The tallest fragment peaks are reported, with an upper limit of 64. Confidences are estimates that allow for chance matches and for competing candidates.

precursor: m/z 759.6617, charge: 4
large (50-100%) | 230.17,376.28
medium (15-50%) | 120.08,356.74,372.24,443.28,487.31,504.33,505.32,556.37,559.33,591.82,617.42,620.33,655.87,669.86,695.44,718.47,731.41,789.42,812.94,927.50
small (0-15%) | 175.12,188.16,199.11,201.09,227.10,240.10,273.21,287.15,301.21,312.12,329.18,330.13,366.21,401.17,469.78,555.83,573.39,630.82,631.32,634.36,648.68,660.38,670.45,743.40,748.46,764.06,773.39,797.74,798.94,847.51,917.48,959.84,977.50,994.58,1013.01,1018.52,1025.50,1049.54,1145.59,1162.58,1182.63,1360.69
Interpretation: (tmt)-AAALRPEEDGVFRP(ox)SEAFETLQK(tmt) (confidence 70%)
Fragment matches:
| m/z | ion |
|---|---|
| 230.17 | intact tag |
| 376.28 | y1 |
| 591.82 | b9^2+ |
| 443.28 | b3 |
| 504.33 | y2 |
| 812.94 | b13-NH3^2+ |
| 695.44 | b5-NH3 |
| 669.86 | b11^2+ |
| 120.08 | imm. F |
| 718.47 | y4 |
| 927.50 | y14^2+ |
| 617.42 | y3 |
| 556.37 | b4 |
| 372.24 | b2 |
| 356.74 | b5^2+ |
| 487.31 | y2-NH3 |
| 620.33 | b10^2+ |
| 1182.63 | b9 |
| 977.50 | b16-NH3^2+ |
| 1013.01 | b17-NH3^2+ |
| 301.21 | b1 |
| 227.10 | int PE |
| 847.51 | y5 |
| 743.40 | b12^2+ |
| 199.11 | int PE-CO |
| 1162.58 | y18^2+ |
| 773.39 | b19^3+ |
| 401.17 | int EDGV |
| 330.13 | int P(ox)SE |
| 273.21 | a1 |
| 312.12 | int P(ox)SE-H2O |
| 201.09 | int P(ox)S |
| 994.58 | y6 |
| 469.78 | b7^2+ |
| 1049.54 | y16^2+ |

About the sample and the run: The material is from Sus scrofa domesticus. The sample: material: lung tissue; tmt mix: control and hydrogen sulfide inhalation lung samples; fraction: fraction 4. enzyme=trypsin. Precursors were fragmented using HCD; instrument: Orbitrap Fusion Lumos.